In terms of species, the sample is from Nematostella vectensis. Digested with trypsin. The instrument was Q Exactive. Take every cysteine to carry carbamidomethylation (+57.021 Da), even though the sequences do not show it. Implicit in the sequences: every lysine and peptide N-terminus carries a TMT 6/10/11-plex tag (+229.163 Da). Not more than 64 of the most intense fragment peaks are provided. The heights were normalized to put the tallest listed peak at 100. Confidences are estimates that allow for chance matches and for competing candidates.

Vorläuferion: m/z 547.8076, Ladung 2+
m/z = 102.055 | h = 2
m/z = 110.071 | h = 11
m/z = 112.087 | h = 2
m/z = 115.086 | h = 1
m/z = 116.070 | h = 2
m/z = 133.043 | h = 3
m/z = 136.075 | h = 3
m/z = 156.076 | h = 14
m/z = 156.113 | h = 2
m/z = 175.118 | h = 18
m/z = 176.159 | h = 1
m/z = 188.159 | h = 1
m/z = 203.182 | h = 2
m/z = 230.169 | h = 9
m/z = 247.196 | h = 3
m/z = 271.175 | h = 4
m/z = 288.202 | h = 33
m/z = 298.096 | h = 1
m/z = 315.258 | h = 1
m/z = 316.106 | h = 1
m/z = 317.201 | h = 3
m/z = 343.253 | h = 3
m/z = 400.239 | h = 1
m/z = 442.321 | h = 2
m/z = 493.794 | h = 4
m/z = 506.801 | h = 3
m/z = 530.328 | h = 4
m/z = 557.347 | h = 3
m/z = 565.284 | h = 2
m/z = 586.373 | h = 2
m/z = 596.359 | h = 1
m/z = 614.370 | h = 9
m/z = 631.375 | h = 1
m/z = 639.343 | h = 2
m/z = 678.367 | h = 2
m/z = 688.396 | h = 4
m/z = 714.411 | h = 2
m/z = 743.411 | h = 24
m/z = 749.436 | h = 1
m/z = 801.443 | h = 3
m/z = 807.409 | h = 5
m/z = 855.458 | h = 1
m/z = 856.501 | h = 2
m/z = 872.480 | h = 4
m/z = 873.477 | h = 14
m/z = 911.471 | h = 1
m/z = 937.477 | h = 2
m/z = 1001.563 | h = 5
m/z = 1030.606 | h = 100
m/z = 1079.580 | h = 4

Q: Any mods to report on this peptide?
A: Yes, it bears oxidation on M2.

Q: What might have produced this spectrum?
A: SM(+15.99)TIEIR
Probability correct: 99%
Not ruled out: none close

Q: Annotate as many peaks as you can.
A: [(102.055, "Imm-E"), (112.087, "Imm-R-NH3"), (175.118, "y1"), (230.169, "tag ion"), (271.175, "y2-NH3"), (288.202, "y2"), (317.201, "b1"), (400.239, "b2-CH4SO"), (530.328, "y4"), (565.284, "b3"), (614.370, "b4-CH4SO"), (631.375, "y5"), (678.367, "b4"), (714.411, "y6-CH4SO"), (743.411, "b5-CH4SO"), (807.409, "b5"), (856.501, "b6-CH4SO")]